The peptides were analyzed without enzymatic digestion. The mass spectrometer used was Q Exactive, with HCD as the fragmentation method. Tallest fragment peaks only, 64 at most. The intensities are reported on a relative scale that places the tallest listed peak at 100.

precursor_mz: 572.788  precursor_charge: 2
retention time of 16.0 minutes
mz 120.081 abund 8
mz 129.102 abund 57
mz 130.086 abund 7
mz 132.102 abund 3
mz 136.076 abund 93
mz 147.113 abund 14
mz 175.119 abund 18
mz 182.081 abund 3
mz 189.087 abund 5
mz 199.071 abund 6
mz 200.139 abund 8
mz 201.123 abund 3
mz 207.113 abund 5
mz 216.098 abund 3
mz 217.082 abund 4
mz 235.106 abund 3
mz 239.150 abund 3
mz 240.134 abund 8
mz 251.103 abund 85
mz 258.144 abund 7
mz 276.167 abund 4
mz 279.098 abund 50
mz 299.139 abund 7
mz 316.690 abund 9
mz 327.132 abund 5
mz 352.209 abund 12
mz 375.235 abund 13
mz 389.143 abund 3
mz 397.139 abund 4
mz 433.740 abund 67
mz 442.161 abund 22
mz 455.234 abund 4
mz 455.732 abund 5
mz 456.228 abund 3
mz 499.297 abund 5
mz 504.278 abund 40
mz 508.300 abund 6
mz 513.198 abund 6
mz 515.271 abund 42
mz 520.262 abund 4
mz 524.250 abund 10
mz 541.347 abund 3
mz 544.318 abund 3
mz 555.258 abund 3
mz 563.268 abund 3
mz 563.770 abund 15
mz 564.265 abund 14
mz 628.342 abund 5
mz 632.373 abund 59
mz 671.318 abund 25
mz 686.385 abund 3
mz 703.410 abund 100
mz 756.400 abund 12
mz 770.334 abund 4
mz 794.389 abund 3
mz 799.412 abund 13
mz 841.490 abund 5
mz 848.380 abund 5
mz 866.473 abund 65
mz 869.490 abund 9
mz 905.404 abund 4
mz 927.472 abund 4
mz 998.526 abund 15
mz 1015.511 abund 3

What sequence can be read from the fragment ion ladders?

A neutral mass of 1143.561 Da follows from the precursor at m/z 572.788 with charge 2+.

From a start of water plus a proton (19.018), the y ions read from the C-terminal end:
y1 175.119: +156.101 = R
y2 276.167: +101.048 = T
y3 375.235: +99.068 = V
y4 504.278: +129.043 = E
y5 632.373: +128.095 = K
y6 703.410: +71.037 = A
y7 866.473: +163.063 = Y
Step from the last y ion to MH+: 278.10 = perhaps D + Y, or F + M, or M + M(+15.99) (order unknown)

b series, N-terminal residue first, counted from a proton (1.007):
b2 279.098: +278.091 = perhaps D + Y, or F + M, or M + M(+15.99) (order unknown)
b3 442.161: +163.063 = Y
b4 513.198: +71.037 = A
b6 770.334: +257.136 = perhaps A + W, or E + K, or R + T (order unknown)
Remaining mass between the last b ion and MH+ - H2O: 356.22 = residues not identified by this step

The steps fix [278.091 Da]YAKEVTR, where a mass stands for residues that they leave open.

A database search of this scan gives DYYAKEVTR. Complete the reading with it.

The gap of 278.091 is DY, calculated 278.090.
Peptide mass: 1143.556 Da (calculated).

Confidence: 99%
Peak labels: 136.076 (Y immonium); 175.119 (y1); 200.139 (internal AK); 201.123 (internal VT); 207.113 (internal YA-CO); 235.106 (internal YA); 240.134 (internal KE-H2O); 251.103 (a2); 258.144 (internal KE); 276.167 (y2); 279.098 (b2); 299.139 (internal YY-CO); 316.690 (y5^2); 327.132 (internal YY); 352.209 (y6^2); 375.235 (y3); 433.740 (y7^2); 442.161 (b3); 504.278 (y4); 513.198 (b4); 515.271 (y8^2); 632.373 (y5); 686.385 (y6-NH3); 703.410 (y6); 770.334 (b6); 866.473 (y7)